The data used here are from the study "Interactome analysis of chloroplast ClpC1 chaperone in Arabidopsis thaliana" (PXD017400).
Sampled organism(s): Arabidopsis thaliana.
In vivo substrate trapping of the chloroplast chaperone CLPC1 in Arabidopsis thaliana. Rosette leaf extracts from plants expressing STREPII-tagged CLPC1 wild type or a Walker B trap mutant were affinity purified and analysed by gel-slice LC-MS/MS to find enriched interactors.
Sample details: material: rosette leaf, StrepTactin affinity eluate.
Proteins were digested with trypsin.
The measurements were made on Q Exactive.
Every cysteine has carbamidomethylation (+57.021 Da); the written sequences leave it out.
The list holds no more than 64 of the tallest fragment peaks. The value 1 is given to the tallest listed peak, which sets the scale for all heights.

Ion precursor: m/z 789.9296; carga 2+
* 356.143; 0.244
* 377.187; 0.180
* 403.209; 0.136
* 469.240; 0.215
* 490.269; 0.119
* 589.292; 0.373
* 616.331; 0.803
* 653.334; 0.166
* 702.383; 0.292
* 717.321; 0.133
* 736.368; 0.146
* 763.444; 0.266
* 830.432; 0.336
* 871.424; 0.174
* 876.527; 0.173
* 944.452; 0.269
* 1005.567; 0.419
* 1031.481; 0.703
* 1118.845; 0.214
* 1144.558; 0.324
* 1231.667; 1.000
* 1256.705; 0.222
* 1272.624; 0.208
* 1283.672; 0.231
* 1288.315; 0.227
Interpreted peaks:
| m/z | ion |
|---|---|
| 763.444 | y7 |
| 876.527 | y8 +I |
| 1005.567 | y9 +E |
| 1231.667 | y11 +PE |
| 616.331 | y11²⁺ |
First choice: LFSPEEISAMILTK
Probability: 90%
Mods: none
Molecular formula: C72H119N15O22S